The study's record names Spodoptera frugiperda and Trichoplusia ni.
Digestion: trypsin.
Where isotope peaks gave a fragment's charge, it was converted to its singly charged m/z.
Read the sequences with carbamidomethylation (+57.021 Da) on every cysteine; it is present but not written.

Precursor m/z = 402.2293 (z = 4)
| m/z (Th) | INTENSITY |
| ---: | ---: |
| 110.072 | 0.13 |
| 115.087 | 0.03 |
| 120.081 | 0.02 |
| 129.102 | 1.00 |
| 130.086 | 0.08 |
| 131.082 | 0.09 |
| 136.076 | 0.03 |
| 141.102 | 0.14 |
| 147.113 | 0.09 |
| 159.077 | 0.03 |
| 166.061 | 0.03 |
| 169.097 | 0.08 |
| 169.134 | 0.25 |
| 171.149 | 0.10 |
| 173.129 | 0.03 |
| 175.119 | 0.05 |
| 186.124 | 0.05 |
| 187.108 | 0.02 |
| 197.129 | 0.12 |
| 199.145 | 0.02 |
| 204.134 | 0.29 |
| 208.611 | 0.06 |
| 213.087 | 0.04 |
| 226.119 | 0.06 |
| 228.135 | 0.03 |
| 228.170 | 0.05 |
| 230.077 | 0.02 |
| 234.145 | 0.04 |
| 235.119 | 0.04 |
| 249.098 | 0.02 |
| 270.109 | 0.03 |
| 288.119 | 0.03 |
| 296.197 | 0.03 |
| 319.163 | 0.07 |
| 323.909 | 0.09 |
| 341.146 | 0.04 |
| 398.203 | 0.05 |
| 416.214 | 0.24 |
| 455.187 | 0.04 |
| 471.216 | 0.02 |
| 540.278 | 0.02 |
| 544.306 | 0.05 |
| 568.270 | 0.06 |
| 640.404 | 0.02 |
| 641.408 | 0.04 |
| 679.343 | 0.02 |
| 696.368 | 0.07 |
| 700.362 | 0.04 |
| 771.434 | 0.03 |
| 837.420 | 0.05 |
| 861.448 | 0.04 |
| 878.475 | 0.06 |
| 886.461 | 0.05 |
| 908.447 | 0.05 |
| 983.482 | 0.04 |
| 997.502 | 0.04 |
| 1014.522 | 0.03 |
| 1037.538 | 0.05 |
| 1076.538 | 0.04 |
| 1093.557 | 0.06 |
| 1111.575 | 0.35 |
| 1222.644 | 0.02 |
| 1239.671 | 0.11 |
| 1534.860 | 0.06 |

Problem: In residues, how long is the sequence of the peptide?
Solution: Its length is 15 residues.

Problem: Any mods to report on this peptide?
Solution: No, nothing to report.

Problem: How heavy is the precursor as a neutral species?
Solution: The m/z less the proton mass (1.00728), all multiplied by 4, is 1604.888 Da.

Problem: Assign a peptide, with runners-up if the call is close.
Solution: APVVKPQDNLKPDGK [confident]

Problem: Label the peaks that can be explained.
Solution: 129.102 is y1-H2O, 130.086 is y1-NH3, 141.102 is a2, 147.113 is y1, 169.097 is b2, 186.124 is y2-H2O, 187.108 is y2-NH3, 204.134 is y2, 208.611 is y4^2+, 270.109 is int(PDG), 296.197 is int(PVV), 319.163 is y3, 341.146 is int(PQD), 398.203 is y4-H2O, 416.214 is y4, 455.187 is int(PQDN), 544.306 is y5, 568.270 is int(PQDNL), 696.368 is int(PQDNLK), 771.434 is y7, 886.461 is y8, 997.502 is y9-NH3, 1014.522 is y9, 1093.557 is y10-H2O, 1111.575 is y10, 1222.644 is y11-NH3, 1239.671 is y11, 1534.860 is y14